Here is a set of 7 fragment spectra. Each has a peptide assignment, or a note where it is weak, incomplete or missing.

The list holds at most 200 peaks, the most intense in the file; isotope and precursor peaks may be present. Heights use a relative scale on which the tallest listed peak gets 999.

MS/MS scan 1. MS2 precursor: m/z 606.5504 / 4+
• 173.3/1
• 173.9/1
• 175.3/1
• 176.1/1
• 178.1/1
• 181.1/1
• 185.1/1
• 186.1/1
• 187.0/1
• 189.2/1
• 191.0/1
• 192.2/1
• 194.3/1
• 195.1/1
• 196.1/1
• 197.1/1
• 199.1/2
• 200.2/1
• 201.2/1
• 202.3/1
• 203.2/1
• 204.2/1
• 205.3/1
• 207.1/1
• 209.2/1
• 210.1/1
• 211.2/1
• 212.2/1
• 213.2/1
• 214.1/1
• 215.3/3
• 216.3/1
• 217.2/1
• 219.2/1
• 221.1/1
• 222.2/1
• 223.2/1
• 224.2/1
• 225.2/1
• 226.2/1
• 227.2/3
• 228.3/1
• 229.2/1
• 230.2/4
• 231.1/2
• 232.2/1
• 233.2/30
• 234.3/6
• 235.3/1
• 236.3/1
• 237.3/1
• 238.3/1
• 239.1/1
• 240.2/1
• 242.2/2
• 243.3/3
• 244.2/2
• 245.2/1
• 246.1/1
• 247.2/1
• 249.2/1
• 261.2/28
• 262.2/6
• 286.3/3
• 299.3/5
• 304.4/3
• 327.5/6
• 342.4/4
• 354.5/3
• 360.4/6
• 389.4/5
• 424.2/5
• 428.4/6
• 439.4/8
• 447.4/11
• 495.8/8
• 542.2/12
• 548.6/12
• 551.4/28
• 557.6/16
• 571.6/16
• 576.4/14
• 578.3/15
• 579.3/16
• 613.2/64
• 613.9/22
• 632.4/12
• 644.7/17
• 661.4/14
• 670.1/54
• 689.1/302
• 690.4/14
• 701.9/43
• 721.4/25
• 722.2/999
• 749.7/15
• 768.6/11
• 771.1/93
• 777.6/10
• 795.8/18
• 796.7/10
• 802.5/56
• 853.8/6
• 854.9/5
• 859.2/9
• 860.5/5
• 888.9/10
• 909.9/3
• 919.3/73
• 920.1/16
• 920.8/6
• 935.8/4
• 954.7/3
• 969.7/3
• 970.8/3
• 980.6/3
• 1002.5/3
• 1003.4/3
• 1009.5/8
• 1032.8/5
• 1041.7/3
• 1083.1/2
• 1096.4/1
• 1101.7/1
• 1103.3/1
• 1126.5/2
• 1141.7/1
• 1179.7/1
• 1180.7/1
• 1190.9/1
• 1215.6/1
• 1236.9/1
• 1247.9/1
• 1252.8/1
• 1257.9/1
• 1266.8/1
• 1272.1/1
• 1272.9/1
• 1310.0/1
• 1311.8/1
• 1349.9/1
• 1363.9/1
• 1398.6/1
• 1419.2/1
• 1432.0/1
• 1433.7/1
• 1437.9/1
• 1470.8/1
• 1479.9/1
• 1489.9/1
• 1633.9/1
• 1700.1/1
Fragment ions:
- 919.3: y14 2+
- 613.2: y14 3+
- 670.1: y16 3+
- 689.1: y17 3+
- 722.2: y18 3+
- 771.1: y19 3+
- 261.2: b2
- 233.2: a2
Best match: IFVGGIPHNC[Carbamidomethyl]GETELRE[Carbamidomethyl]YFK (0.10) or IFVGGIPHNC[Carbamidomethyl]GETE[Carbamidomethyl]LREYFK (0.10) or IFVGGIPH[Carbamidomethyl]NC[Carbamidomethyl]GETELREYFK (0.05) or IFVGGIPHNC[Carbamidomethyl]GE[Carbamidomethyl]TELREYFK (0.05)
The site of the modification is ambiguous.

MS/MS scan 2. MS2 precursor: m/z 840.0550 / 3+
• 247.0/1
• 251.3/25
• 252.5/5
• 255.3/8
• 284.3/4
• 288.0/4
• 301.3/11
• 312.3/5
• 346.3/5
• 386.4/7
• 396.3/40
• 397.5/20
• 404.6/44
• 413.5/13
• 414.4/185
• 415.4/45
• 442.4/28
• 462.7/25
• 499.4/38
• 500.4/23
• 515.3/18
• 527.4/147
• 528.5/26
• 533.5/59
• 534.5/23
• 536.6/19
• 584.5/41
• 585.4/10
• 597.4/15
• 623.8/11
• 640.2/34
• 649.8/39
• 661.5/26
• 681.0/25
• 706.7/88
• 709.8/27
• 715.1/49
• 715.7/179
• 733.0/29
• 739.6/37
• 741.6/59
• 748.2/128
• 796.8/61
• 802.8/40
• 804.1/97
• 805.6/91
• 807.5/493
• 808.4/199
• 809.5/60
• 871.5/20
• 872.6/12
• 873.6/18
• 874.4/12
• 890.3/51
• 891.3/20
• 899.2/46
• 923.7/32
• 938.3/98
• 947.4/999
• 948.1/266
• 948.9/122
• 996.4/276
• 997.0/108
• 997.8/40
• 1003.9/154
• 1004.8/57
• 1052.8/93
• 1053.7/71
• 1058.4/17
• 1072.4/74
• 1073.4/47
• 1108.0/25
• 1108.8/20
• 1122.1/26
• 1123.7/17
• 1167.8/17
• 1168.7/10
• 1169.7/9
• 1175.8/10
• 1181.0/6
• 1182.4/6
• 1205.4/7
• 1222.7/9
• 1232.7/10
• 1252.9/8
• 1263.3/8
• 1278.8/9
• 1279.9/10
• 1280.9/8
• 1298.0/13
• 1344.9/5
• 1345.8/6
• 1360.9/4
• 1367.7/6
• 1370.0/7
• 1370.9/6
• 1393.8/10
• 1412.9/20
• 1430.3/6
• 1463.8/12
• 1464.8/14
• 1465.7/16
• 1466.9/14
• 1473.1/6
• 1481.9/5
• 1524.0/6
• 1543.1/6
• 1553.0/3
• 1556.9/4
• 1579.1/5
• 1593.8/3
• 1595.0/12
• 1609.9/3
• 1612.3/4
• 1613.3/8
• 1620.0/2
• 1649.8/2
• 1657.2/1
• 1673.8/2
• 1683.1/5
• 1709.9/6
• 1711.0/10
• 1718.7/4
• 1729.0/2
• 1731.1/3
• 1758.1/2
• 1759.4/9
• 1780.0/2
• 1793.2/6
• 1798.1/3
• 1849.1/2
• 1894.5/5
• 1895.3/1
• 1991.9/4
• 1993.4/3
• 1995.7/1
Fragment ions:
- 715.7: y6
- 996.4: y9
- 527.4: y10 2+
- 938.3: b19 2+
- 733.0: y14-H2O 2+
- 414.4: b4-H2O
- 681.0: b13-H2O 2+
Best match: NVMSAFGLTDDQVSGPPSAPAED[Carbamidomethyl]R (0.20) or NVMSAFGLTDDQVSGPPSAPAE[Carbamidomethyl]DR (0.20)
The site of the modification is ambiguous.

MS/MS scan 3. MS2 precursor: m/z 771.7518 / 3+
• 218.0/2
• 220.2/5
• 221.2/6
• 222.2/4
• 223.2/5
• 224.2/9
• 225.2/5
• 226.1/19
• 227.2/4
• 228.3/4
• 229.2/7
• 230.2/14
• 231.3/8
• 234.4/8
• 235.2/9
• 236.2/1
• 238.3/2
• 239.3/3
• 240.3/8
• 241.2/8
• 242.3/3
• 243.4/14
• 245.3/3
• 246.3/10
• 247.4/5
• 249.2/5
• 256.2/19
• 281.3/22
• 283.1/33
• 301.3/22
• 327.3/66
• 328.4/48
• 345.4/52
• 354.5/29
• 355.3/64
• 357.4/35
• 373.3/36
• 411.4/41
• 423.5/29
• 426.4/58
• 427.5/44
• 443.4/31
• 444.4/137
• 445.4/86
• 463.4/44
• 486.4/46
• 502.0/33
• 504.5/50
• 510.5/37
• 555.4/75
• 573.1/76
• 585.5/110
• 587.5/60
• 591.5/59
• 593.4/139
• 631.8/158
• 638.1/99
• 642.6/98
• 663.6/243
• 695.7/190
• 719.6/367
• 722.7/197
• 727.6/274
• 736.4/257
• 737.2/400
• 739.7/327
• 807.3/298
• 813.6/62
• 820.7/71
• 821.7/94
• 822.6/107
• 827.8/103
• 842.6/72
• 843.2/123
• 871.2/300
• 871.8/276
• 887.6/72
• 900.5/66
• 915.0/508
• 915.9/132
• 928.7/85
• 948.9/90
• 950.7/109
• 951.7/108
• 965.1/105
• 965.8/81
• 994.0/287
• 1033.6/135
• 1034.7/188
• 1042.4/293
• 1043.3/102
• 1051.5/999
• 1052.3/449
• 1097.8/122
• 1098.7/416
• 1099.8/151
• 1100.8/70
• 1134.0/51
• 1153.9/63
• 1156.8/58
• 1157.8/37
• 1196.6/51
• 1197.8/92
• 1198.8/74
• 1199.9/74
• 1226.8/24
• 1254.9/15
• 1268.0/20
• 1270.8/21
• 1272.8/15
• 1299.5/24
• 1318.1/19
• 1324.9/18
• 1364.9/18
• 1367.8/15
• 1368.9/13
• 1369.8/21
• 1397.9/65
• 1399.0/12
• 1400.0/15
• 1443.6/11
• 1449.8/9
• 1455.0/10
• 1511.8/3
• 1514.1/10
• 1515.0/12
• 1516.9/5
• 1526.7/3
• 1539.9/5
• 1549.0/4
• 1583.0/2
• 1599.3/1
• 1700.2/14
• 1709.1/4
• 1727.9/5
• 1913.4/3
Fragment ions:
- 585.5: y6
- 928.7: y9
- 1270.8: y13
- 807.3: y16 2+
- 842.6: y17 2+
- 871.2: y18 2+
- 915.0: y19 2+
- 965.1: y20 2+
- 994.0: y21 2+
- 1051.5: y22 2+
- 486.4: b5
- 573.1: b6
- 737.2: b16 2+
- 1034.7: b22 2+
- 591.5: y12-H2O 2+
- 1098.7: y23-H2O 2+
- 555.4: b6-H2O
Best match: VIDGTSGATLQASALSAK[Carbamidomethyl]PGGQVK (0.65)

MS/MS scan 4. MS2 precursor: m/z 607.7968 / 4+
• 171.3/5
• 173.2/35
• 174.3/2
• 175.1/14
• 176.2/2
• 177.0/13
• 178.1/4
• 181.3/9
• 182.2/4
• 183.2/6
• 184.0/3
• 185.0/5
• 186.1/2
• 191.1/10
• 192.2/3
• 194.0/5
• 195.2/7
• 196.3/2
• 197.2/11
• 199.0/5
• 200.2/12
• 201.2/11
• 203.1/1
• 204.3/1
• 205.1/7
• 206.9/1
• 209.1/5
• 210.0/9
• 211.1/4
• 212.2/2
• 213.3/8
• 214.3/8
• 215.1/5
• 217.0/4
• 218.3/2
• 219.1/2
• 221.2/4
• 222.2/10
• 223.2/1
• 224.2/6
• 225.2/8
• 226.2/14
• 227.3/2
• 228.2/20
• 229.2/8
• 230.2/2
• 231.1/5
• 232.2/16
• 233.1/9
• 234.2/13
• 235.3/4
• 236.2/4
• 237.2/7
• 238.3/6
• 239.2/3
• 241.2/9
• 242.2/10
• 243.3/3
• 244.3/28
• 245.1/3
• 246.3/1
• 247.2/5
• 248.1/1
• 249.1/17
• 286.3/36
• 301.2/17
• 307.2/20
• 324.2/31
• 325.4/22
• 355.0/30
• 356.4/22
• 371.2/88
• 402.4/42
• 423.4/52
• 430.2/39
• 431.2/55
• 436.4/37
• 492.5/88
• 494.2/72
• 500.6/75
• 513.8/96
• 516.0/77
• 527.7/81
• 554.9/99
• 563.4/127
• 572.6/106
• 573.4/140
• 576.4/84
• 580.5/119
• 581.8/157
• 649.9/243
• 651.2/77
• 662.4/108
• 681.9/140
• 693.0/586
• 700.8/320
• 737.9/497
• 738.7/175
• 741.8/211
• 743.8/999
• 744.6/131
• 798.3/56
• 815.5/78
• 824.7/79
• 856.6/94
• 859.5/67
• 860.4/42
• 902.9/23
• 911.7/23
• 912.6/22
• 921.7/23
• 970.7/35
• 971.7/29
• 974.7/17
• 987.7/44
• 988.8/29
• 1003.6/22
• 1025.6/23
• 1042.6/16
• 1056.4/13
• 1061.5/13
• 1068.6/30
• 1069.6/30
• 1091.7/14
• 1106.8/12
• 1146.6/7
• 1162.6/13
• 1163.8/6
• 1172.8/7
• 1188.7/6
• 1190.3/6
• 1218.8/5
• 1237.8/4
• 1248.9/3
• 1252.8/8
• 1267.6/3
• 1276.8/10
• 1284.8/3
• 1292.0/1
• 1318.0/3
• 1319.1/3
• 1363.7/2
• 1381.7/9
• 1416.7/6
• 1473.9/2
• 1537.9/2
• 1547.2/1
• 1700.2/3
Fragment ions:
- 402.4: y3
- 572.6: y5
- 815.5: y7
- 662.4: y11 2+
- 911.7: y15 2+
- 902.9: y15-H2O 2+
- 737.9: y18-H2O 3+
- 173.2: a2
- 700.8: y6 or y17 3+
Best match: SLENYHFVDEH[Carbamidomethyl]GKDQGINIR (0.20) or SLENYHFVD[Carbamidomethyl]EHGKDQGINIR (0.20) or SLENYHFVDE[Carbamidomethyl]HGKDQGINIR (0.15) or SLENYH[Carbamidomethyl]FVDEHGKDQGINIR (0.10)
The site of the modification is ambiguous.

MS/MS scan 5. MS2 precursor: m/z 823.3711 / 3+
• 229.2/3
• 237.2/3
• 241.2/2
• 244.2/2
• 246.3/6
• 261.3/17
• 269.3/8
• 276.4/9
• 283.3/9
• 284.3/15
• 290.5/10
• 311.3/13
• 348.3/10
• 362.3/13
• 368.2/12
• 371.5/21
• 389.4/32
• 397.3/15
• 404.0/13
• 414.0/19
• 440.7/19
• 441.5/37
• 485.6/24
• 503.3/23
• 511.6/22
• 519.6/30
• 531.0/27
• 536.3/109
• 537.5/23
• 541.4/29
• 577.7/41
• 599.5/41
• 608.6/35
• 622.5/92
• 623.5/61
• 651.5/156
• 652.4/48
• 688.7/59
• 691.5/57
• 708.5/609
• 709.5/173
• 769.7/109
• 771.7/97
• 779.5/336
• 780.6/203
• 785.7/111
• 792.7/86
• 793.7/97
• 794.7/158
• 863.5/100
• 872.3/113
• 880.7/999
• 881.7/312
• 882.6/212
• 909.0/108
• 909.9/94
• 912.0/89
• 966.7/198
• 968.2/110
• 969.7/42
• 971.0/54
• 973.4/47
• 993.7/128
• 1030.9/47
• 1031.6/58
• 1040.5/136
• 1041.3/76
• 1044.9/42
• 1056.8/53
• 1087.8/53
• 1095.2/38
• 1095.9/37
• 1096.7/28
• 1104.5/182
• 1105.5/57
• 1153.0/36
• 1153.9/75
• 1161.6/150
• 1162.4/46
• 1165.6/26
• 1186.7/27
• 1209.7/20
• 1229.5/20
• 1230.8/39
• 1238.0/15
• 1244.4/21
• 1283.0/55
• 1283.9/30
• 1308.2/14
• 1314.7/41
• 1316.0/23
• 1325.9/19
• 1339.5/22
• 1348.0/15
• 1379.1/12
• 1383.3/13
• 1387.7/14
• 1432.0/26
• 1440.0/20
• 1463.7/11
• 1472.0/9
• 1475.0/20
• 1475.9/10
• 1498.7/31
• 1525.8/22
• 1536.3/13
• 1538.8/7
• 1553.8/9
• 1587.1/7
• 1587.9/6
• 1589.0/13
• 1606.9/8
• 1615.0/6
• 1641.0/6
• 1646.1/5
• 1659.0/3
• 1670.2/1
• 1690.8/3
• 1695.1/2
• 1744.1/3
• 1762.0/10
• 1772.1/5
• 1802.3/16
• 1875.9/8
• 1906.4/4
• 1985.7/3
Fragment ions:
- 709.5: y6
- 780.6: y7
- 793.7: y14 2+
- 622.5: b5
- 769.7: b6
- 969.7: b8
- 485.6: b8 2+
- 1314.7: b11
- 794.7: b13 2+
- 880.7: b15 2+
- 909.0: b16 2+
- 966.7: b17 2+
- 1161.6: b20 2+
- 691.5: y6-H2O
- 779.5: y20-H2O 3+
- 1095.9: b19-H2O 2+
- 1104.5: b19 2+ or y19-H2O 2+
Best match: NKDTYFLSSEEC[Carbamidomethyl]ITAGDFQ[Deamidated]NK (0.20) or NKDTYFLSSEEC[Carbamidomethyl]ITAGDFQNK with an M+1 precursor (0.20) or N[Deamidated]KDTYFLSSEEC[Carbamidomethyl]ITAGDFQNK (0.05)

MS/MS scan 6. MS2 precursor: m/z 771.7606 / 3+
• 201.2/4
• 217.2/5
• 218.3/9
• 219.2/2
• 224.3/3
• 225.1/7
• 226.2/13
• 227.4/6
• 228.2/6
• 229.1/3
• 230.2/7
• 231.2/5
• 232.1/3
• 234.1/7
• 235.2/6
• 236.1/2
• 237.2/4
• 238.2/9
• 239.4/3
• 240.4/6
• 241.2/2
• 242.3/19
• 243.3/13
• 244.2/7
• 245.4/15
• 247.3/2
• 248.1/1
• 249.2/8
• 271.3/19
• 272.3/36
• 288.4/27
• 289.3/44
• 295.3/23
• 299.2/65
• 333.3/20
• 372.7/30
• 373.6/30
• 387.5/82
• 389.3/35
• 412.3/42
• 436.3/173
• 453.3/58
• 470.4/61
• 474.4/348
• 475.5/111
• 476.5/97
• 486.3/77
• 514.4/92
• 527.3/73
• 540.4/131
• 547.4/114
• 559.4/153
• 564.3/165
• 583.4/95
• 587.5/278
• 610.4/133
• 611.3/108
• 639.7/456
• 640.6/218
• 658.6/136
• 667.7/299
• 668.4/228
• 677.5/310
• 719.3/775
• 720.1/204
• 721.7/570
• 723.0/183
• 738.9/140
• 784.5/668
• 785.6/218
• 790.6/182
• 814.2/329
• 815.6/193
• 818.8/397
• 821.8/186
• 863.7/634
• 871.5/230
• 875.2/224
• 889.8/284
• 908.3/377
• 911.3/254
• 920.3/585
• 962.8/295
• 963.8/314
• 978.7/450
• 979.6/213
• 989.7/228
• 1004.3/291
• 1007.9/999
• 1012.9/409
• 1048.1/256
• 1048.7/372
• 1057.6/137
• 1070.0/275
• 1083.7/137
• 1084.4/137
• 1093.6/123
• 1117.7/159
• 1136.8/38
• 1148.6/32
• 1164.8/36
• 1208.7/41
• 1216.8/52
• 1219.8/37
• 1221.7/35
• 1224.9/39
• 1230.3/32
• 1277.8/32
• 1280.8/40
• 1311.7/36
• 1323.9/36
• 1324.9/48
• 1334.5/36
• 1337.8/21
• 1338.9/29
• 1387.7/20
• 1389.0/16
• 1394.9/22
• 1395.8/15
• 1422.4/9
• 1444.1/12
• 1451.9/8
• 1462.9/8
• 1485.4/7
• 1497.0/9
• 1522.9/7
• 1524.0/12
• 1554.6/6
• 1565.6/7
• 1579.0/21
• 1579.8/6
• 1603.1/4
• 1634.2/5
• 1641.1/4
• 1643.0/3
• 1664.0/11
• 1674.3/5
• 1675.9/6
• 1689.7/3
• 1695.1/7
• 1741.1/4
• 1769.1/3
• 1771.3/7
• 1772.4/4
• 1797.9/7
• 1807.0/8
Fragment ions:
- 289.3: y3
- 436.3: y4
- 564.3: y5
- 677.5: y6
- 790.6: y7
- 989.7: y9
- 1117.7: y10
- 559.4: y10 2+
- 1216.8: y11
- 721.7: y13 2+
- 821.8: y15 2+
- 1007.9: y18 2+
- 1057.6: y19 2+
- 299.2: b3
- 784.5: b7
- 871.5: b8
- 1324.9: b12
- 818.8: b15 2+
- 1012.9: b18 2+
- 1048.7: b19 2+
- 1084.4: b20 2+
- 272.3: y3-NH3
- 547.4: y5-NH3
- 540.4: b10-H2O 2+
- 1004.3: b18-H2O 2+
- 785.6: b7 M+1
Best match: AQVPQFLSPQ[Deamidated]VQAQLLQFAAK (0.95)
Monoisotopic mass: 2312.2529 Da
Cleavages seen: 15 of 20
Residues whose order the peaks leave open: A1-Q2, P4-F6, P9-Q10, A13-Q14

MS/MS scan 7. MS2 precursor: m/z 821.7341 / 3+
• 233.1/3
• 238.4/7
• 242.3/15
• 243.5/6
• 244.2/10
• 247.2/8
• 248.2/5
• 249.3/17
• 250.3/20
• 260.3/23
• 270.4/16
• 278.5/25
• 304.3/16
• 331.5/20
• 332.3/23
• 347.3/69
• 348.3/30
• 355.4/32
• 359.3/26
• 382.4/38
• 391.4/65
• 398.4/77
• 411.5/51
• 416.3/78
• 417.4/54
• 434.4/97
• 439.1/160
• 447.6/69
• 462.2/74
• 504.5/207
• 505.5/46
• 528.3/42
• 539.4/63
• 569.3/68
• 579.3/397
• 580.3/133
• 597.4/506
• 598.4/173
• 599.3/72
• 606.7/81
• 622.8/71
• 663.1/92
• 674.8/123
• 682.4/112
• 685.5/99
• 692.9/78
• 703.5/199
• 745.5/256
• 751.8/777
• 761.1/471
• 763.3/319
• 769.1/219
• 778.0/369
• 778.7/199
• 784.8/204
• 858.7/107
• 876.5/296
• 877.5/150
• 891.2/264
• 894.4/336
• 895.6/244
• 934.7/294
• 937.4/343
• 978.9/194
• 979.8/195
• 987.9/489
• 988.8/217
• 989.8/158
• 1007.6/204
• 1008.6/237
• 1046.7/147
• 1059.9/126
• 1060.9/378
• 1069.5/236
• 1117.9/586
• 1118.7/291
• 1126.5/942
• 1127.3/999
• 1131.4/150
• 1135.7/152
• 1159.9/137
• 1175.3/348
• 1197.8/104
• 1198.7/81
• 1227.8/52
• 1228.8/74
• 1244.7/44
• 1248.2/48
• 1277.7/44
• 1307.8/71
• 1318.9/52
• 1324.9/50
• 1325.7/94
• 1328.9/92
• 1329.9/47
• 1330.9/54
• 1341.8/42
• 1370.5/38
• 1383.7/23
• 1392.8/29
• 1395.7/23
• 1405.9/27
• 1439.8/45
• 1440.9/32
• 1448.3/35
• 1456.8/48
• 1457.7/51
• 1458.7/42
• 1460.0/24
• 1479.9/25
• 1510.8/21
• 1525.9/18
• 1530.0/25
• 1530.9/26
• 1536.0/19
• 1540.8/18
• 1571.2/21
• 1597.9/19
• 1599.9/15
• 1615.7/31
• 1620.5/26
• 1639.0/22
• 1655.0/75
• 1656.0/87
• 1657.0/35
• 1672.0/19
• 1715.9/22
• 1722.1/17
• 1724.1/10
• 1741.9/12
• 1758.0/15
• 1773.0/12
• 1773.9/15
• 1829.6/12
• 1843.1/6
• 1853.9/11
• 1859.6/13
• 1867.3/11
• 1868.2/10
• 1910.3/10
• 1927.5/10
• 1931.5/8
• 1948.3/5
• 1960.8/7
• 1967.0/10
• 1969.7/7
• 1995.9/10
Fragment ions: none
Best match: unknown

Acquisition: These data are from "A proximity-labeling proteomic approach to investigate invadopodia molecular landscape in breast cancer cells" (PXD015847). The sample comes from Homo sapiens. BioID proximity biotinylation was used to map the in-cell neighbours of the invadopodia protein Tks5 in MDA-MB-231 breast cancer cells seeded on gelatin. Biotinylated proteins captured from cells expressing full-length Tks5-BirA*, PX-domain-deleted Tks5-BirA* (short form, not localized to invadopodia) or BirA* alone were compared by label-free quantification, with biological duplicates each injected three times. Proteolytic enzyme: trypsin. MS instrument: LTQ Orbitrap Velos. Fragment tolerance: 0.5 m/z.